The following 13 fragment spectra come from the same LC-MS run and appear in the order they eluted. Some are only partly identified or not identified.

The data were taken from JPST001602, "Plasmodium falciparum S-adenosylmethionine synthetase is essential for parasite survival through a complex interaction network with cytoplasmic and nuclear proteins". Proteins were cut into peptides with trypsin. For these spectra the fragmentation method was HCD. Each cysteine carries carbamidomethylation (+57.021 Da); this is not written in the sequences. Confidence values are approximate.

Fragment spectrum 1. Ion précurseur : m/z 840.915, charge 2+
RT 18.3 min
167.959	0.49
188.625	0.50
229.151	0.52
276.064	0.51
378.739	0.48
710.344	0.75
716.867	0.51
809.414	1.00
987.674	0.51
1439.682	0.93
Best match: IQSDQNSVVGTNYQK
Match confidence: 60%
Next best: another sequence or form - 40%
Assigned peaks: 710.344 y6 | 809.414 y7 | 1439.682 y13

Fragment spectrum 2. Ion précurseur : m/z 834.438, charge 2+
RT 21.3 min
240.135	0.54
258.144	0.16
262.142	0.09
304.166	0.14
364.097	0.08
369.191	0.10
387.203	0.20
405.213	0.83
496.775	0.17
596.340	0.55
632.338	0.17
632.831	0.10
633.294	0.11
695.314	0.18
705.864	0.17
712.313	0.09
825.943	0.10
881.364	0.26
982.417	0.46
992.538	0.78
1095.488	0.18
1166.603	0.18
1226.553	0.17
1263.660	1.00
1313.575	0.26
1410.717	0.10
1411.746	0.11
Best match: EKFPSSPPTTPPSPAK
Match confidence: 90%
Next best: none in contention
Assigned peaks: 240.135 b2-H2O | 258.144 b2 | 387.203 b3-H2O | 405.213 b3 | 496.775 y10 2+ | 596.340 y6 | 632.338 y13 2+ | 705.864 y14 2+ | 992.538 y10 | 1166.603 y12 | 1263.660 y13 | 1410.717 y14

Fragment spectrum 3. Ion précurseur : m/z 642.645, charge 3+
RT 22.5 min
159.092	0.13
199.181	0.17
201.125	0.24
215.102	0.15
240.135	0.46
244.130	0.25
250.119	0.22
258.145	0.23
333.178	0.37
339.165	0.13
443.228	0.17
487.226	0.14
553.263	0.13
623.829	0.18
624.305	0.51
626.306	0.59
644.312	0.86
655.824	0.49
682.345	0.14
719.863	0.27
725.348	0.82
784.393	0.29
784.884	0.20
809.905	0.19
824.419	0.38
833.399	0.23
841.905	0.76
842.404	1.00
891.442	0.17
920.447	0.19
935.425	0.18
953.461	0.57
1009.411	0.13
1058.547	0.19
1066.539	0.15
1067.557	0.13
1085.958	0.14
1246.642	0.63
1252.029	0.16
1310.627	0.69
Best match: SGVDEKPM(ox)IEVTYQGEK
Match confidence: 99%
Next best: none in contention
Assigned peaks: 201.125 int VT | 215.102 int VD | 244.130 b3 | 258.145 y2-H2O | 333.178 y3 | 443.228 y4-H2O | 487.226 int PM(ox)IE | 624.305 y5 | 655.824 y11 2+ | 719.863 y12 2+ | 725.348 y6 | 784.393 y13 2+ | 809.905 y14-CH4SO 2+ | 824.419 y7 | 833.399 y14-NH3 2+ | 841.905 y14 2+ | 842.404 y14 2+ M+1 | 891.442 y15 2+ | 953.461 y8 | 1066.539 y9 | 1246.642 y11-CH4SO | 1310.627 y11

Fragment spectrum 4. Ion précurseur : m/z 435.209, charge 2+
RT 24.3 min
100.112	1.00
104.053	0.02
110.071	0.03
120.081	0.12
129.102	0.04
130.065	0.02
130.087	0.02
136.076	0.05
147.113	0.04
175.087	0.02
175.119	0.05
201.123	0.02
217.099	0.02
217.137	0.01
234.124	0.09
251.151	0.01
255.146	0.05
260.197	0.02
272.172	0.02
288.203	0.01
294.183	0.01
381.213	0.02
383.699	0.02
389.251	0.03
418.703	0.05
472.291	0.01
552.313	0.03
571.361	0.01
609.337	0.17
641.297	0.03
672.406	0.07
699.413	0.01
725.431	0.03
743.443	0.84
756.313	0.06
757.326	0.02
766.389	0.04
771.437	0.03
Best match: IDMESFK
Match confidence: 90%
Next best: none in contention
Assigned peaks: 104.053 imm(M) | 120.081 imm(F) | 129.102 y1-H2O | 130.087 y1-NH3 | 147.113 y1 | 201.123 a2 | 294.183 y2 | 381.213 y3 | 641.297 y5

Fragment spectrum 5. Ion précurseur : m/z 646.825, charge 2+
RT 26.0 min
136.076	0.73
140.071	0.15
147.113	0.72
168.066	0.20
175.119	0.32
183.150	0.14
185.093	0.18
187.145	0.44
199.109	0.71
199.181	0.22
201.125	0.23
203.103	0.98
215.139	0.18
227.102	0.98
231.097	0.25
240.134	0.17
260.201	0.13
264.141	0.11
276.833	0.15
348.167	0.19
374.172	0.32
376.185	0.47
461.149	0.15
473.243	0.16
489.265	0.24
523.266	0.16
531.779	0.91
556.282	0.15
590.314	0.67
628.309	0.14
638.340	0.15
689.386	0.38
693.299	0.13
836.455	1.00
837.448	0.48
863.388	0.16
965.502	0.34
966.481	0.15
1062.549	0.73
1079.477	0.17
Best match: TEPEFVTINDK
Match confidence: 99%
Next best: none in contention
Assigned peaks: 147.113 y1 | 187.145 int TI-CO | 199.109 int EP-CO | 201.125 int VT | 203.103 a2 | 215.139 int TI | 227.102 int EP | 231.097 b2 | 374.172 int PEF | 376.185 y3 | 473.243 int PEFV | 489.265 y4 | 523.266 y9-NH3 2+ | 531.779 y9 2+ | 590.314 y5 | 689.386 y6 | 836.455 y7 | 965.502 y8 | 1062.549 y9

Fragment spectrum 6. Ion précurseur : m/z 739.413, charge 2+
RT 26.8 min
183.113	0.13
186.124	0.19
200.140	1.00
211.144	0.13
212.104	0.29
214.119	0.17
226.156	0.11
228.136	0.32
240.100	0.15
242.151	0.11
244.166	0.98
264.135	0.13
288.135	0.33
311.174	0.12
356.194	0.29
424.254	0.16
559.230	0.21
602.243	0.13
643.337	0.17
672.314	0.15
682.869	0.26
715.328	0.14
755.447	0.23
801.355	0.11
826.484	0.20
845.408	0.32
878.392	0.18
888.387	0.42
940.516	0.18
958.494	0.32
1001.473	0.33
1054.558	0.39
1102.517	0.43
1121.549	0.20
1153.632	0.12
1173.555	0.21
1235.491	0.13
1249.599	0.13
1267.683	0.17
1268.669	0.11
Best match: LPNVNNAGILNNPK
Match confidence: 99%
Next best: none in contention
Assigned peaks: 211.144 b2 | 226.156 y2-H2O | 242.151 int AGI | 244.166 y2 | 311.174 int PNV | 356.194 int NAGI | 424.254 b4 | 682.869 y13 2+ | 755.447 y7 | 826.484 y8 | 940.516 y9 | 1054.558 y10 | 1153.632 y11 | 1267.683 y12

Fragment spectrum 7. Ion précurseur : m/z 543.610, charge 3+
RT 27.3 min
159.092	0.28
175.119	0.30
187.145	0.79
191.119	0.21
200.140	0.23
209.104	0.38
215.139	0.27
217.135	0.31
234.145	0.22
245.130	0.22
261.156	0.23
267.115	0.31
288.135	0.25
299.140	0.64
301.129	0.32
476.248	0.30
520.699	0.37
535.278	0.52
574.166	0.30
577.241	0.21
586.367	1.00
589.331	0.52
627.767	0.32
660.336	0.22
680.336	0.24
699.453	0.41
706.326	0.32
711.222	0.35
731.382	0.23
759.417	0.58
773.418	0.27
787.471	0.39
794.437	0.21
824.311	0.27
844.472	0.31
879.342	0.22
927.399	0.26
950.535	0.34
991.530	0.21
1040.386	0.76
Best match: AHLNFDNDLLNQSK
Match confidence: 90%
Next best: none in contention
Assigned peaks: 209.104 b2 | 234.145 y2 | 476.248 y4 | 589.331 y5 | 927.399 b8

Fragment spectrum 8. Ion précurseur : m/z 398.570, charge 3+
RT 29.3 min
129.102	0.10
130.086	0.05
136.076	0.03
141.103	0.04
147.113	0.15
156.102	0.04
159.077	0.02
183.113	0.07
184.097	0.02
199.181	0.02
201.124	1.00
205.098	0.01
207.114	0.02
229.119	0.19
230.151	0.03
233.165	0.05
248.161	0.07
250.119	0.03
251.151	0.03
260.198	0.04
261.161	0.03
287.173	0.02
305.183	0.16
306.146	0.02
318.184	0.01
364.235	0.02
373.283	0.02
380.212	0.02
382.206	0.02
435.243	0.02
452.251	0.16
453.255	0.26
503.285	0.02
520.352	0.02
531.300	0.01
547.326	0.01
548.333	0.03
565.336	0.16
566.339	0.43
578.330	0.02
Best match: IHLVDIENIK
Match confidence: 90%
Next best: none in contention
Assigned peaks: 129.102 y1-H2O | 130.086 y1-NH3 | 147.113 y1 | 251.151 b2 | 260.198 y2 | 364.235 b3 | 503.285 y4 | 578.330 b5

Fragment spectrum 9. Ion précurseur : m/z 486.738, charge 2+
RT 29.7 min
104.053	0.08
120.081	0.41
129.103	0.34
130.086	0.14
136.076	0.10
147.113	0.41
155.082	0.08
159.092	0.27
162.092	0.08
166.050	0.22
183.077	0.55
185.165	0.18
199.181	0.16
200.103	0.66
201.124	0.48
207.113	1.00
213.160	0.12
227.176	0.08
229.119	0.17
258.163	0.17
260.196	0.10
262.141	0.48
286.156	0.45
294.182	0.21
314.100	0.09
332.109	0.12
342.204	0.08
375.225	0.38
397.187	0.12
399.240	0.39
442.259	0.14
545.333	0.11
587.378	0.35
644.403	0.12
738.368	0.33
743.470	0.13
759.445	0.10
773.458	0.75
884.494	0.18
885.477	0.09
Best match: SFDDTLFK
Match confidence: 90%
Next best: none in contention
Assigned peaks: 120.081 imm(F) | 129.103 y1-H2O | 130.086 y1-NH3 | 147.113 y1 | 207.113 a2 | 294.182 y2 | 314.100 int DDT-H2O | 332.109 int DDT | 738.368 y6

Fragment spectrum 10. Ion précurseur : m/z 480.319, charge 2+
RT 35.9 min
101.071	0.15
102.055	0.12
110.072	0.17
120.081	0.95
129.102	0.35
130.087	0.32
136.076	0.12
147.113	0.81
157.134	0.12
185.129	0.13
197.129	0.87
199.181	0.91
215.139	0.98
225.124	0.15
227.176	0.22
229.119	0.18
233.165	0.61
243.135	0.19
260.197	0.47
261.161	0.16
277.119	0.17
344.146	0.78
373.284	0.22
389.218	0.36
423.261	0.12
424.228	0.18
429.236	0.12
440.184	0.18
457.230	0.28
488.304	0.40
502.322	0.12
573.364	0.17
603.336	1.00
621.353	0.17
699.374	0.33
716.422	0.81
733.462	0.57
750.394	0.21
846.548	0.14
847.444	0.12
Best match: IIFLQVVK
Match confidence: 90%
Next best: none in contention
Assigned peaks: 101.071 imm(Q) | 120.081 imm(F) | 129.102 y1-H2O | 130.087 y1-NH3 | 147.113 y1 | 199.181 a2 | 227.176 b2 | 389.218 int FLQ | 716.422 y6-NH3 | 733.462 y6 | 846.548 y7

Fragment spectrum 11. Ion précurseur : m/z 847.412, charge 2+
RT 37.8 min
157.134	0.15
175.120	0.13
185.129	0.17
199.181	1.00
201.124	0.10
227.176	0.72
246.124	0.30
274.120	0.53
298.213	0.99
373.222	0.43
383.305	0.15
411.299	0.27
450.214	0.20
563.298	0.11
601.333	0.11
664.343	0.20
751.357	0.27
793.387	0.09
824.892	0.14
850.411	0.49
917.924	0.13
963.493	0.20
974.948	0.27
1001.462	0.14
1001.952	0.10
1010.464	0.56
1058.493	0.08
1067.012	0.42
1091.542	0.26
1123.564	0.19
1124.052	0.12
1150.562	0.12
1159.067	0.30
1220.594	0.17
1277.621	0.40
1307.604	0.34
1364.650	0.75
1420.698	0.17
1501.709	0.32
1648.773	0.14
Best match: SWLSEDEFVLDPTR
Match confidence: 99%
Next best: none in contention
Assigned peaks: 175.120 y1 | 246.124 a2 | 274.120 b2 | 373.222 y3 | 601.333 y5 | 1091.542 y9 | 1220.594 y10 | 1420.698 y12

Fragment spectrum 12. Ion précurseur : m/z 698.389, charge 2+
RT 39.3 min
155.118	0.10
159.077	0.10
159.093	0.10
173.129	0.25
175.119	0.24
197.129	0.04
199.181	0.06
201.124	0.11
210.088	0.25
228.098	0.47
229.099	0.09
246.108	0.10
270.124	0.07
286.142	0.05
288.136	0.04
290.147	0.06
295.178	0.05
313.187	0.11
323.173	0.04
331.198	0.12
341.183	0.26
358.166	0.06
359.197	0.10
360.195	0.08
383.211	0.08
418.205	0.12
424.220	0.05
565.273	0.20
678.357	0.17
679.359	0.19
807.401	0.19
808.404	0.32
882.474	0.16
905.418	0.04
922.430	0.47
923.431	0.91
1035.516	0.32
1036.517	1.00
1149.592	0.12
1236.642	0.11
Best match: WTILPVYVNYK
Match confidence: 90%
Next best: none in contention
Assigned peaks: 159.093 imm(W) | 270.124 b2-H2O | 288.136 b2 | 383.211 b3-H2O | 424.220 y3 | 882.474 y7
Looks chimeric with: ASSIIDELFQDR (2+, m/z 697.35): 159.077 b2 | 175.119 y1 | 246.108 b3 | 290.147 y2 | 418.205 y3 | 565.273 y4 | 678.357 y5 | 807.401 y6 | 922.430 y7 | 1035.516 y8

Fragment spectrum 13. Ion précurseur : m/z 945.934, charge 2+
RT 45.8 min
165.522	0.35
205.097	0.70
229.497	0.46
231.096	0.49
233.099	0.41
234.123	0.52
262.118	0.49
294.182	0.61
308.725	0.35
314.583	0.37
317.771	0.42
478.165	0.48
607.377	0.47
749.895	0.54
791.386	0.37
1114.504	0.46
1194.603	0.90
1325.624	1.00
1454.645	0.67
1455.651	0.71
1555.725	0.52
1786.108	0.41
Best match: FGMTEMDDDIESLLFK
Match confidence: 90%
Next best: none in contention
Assigned peaks: 205.097 b2 | 231.096 int TE | 294.182 y2 | 607.377 y5 | 1194.603 y10 | 1325.624 y11 | 1454.645 y12 | 1455.651 y12 M+1 | 1555.725 y13